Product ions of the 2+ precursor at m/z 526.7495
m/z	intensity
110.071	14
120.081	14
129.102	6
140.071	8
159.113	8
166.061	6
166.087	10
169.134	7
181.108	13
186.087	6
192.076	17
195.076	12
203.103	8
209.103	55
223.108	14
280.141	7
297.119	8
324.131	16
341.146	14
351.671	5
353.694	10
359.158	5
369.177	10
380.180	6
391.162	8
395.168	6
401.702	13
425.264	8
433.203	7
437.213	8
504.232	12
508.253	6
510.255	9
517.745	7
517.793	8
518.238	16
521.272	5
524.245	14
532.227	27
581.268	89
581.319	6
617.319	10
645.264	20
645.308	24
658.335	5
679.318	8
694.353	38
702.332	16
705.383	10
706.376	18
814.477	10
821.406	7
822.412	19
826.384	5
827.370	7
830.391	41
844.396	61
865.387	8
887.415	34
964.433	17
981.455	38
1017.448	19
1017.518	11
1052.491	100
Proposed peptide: AHADHIGQGF
Confidence: very strong
Monoisotopic mass: 1051.4835 Da
Backbone bonds with an ion: 9 of 9
From protein: Lysine-specific demethylase RSBN1L (RSBN1L, Q6PCB5)
Position in protein: 570-579
Neutral mass: 1051.484 Da
Residues the ladder does not order: none
Peak assignments: 166.087 = y1, 223.108 = y2, 521.272 = y5, 658.335 = y6, 844.396 = y8, 981.455 = y9, 209.103 = b2, 280.141 = b3, 395.168 = b4, 532.227 = b5, 645.308 = b6, 702.332 = b7, 351.671 = b7++, 830.391 = b8, 887.415 = b9, 391.162 = y4-NH3, 826.384 = y8-H2O, 827.370 = y8-NH3, 964.433 = y9-NH3, 181.108 = a2, 504.232 = a5, 617.319 = a6, 517.745 = precursor-H2O++, 518.238 = precursor-NH3++, 1052.491 = precursor, 186.087 = int(GQ), 324.131 = int(HAD), 437.213 = int(ADHI), 110.071 = imm. H, 120.081 = imm. F

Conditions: The sample is from Homo sapiens. Recorded for this sample: material: primary tumor tissue (colon); clinical group: colorectal adenocarcinoma; extract: HLA class I peptides (W6/32 immunoprecipitation). Protease treatment was omitted before the peptides were measured. MS instrument: Orbitrap Ascend.